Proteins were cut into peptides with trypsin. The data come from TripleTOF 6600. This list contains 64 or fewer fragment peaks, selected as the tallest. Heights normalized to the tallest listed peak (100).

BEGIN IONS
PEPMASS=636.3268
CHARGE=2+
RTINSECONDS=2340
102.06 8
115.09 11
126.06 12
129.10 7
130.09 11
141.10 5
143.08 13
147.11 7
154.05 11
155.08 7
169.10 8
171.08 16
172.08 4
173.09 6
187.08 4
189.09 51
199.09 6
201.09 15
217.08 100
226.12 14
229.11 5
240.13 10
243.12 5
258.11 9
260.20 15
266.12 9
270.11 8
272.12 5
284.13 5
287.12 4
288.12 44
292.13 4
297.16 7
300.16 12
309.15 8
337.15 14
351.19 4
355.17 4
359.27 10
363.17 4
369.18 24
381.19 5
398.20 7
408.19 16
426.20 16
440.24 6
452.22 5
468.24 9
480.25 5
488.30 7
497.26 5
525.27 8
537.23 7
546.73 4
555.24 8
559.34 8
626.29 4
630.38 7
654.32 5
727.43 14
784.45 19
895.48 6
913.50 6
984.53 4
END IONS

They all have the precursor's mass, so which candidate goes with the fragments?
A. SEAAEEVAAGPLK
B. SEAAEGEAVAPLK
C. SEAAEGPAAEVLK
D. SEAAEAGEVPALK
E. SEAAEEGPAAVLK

SEAAEGPAAEVLK, option C. Ion types: b and y; matched: 7 for A, 8 for B, 12 for C, 7 for D and 8 for E.

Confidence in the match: 99%
Peaks accounted for:
* 217.08 = b2
* 189.09 = a2
* 288.12 = b3
* 369.18 = internal-PAAE
* 784.45 = y8
* 260.20 = y2
* 226.12 = internal-GPA
* 727.43 = y7
* 130.09 = y1-NH3
* 359.27 = y3
* 240.13 = internal-PAA
* 258.11 = internal-AEG
* 102.06 = immonium E
* 559.34 = y5
* 169.10 = internal-PA
* 147.11 = y1
* 129.10 = y1-H2O
* 155.08 = internal-GP
* 488.30 = y4
* 630.38 = y6
* 297.16 = internal-GPAA
* 895.48 = y9-H2O
* 913.50 = y9
* 272.12 = internal-EAA
* 984.53 = y10